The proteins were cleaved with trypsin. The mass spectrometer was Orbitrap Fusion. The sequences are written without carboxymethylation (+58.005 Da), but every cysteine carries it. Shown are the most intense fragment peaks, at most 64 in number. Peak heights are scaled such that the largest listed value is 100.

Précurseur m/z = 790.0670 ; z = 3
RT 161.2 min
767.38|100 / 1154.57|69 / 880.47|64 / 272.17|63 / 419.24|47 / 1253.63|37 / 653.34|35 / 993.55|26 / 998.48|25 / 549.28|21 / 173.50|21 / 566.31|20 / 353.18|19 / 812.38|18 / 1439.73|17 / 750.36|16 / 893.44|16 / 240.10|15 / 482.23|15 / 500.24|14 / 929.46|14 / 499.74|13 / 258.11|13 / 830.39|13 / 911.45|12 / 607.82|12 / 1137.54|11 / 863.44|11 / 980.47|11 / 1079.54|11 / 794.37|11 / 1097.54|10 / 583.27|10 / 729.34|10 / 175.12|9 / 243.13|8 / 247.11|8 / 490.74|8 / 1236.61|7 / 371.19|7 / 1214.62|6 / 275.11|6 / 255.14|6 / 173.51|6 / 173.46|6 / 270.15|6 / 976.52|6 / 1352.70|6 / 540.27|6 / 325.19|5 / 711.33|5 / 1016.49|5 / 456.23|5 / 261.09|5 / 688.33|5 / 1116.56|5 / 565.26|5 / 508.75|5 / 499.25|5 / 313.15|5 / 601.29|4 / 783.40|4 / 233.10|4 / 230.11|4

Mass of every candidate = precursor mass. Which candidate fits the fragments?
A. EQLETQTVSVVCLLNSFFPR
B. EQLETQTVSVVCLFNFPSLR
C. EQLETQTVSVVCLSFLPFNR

A, which is EQLETQTVSVVCLLNSFFPR.

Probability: 0.99
Peak assignments: 175.12 (y1), 272.17 (y2), 419.24 (y3), 566.31 (y4), 653.34 (y5), 767.38 (y6), 880.47 (y7), 993.55 (y8), 1154.57 (y9), 1253.63 (y10), 1352.70 (y11), 1439.73 (y12), 258.11 (b2), 371.19 (b3), 601.29 (b5), 729.34 (b6), 830.39 (b7), 929.46 (b8), 1016.49 (b9), 1214.62 (b11), 255.14 (y2-NH3), 549.28 (y4-NH3), 750.36 (y6-NH3), 863.44 (y7-NH3), 976.52 (y8-NH3), 1137.54 (y9-NH3), 1236.61 (y10-NH3), 240.10 (b2-H2O), 353.18 (b3-H2O), 482.23 (b4-H2O), 583.27 (b5-H2O), 711.33 (b6-H2O), 812.38 (b7-H2O), 911.45 (b8-H2O), 998.48 (b9-H2O), 1097.54 (b10-H2O), 230.11 (a2), 233.10 (int. VC-CO), 243.13 (int. LE), 247.11 (int. CL-CO), 261.09 (int. VC), 275.11 (int. CL)